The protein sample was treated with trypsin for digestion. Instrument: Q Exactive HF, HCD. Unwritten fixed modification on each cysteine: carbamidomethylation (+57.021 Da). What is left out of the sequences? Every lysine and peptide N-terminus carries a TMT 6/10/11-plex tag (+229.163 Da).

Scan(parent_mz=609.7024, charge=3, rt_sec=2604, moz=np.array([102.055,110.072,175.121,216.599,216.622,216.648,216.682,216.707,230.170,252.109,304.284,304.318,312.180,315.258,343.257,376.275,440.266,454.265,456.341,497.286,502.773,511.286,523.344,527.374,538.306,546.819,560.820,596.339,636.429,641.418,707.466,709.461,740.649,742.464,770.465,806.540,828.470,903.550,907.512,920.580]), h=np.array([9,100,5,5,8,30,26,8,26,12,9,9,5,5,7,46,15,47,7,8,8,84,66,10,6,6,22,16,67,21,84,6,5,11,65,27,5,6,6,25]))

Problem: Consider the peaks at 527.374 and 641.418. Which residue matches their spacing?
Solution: The gap amounts to 114.044; the matching residue is asparagine (N) at residue mass 114.043.

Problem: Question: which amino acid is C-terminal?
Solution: K, lysine.

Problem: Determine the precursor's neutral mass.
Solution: That works out to 1826.085 Da: (m/z − 1.00728) × 3.

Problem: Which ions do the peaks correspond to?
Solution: 376.275 (y1), 523.344 (y2), 636.429 (y3), 707.466 (y4), 806.540 (y5), 920.580 (y6), 343.257 (b1), 456.341 (b2), 527.374 (b3), 641.418 (b4), 770.465 (b5), 907.512 (b6), 454.265 (b6++), 511.286 (b7++), 560.820 (b8++), 596.339 (b9++), 903.550 (y6-NH3), 502.773 (b7-NH3++), 315.258 (a1), 742.464 (a5), 252.109 (internal-HN), 102.055 (immonium E), 110.072 (immonium H), 230.170 (whole tag)

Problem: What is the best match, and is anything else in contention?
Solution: ILANEHNVALFK (99%)

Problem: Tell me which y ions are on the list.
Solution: y1, y2, y3, y4, y5 and y6.